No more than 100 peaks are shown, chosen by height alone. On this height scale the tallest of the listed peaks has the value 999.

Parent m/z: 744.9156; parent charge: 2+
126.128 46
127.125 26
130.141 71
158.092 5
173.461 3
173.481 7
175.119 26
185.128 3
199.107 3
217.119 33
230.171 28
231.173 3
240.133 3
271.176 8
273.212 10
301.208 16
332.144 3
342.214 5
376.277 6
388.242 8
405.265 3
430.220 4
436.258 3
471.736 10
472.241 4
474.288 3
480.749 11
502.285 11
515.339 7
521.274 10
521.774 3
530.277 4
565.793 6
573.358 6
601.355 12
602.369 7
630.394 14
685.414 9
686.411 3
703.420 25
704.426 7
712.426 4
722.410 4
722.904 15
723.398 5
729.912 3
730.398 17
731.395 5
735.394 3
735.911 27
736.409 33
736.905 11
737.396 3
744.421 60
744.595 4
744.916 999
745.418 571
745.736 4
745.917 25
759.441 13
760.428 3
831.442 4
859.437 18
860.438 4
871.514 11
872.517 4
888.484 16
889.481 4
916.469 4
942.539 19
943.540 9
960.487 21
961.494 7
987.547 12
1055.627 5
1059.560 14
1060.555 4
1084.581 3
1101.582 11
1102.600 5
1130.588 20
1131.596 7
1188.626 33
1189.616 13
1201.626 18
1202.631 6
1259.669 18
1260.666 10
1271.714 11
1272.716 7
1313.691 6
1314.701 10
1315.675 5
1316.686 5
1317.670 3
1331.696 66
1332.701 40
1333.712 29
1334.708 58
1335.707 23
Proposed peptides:
#1 [TMT6plex]-ASNVEETVAALR - secure, 99%
PTMs: a TMT 6/10/11-plex tag on the N-terminus; Calculated monoisotopic mass: 1487.8147 Da; Mass error: +1.3 ppm; Explained intensity: 78%; Organism: Chlamydomonas reinhardtii; Precursor neutral mass: 1487.817 Da; Residues the ladder does not order: none
Peaks accounted for: 126.128 = tag reporter; 127.125 = tag reporter; 130.141 = tag reporter; 158.092 = y1-NH3; 175.119 = y1; 185.128 = internal AL; 230.171 = tag ion; 231.173 = tag ion isotope; 271.176 = y2-NH3; 273.212 = a1; 301.208 = b1; 342.214 = y3-NH3; 388.242 = b2; 474.288 = a3; 502.285 = b3; 573.358 = a4; 601.355 = b4; 630.394 = y6; 730.398 = b5; 731.395 = b5 isotope; 735.911 = prec-H2O(2+); 736.409 = prec-NH3(2+); 736.905 = prec-NH3(2+) isotope; 744.916 = prec(2+); 745.418 = prec(2+) isotope; 745.917 = prec(2+) 2nd isotope; 759.441 = y7; 831.442 = a6; 859.437 = b6; 860.438 = b6 isotope; 888.484 = y8; 889.481 = y8 isotope; 960.487 = b7; 961.494 = b7 isotope; 987.547 = y9; 1059.560 = b8; 1060.555 = b8 isotope; 1084.581 = y10-NH3; 1101.582 = y10; 1102.600 = a9; 1130.588 = b9; 1131.596 = b9 isotope; 1188.626 = y11; 1201.626 = b10; 1202.631 = b10 isotope; 1314.701 = b11

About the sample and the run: The biological material was derived from Chlamydomonas reinhardtii. Sample details: material: extracellular vesicles from culture medium. The digestion used trypsin. Spectra from Orbitrap Fusion, fragmentation method HCD.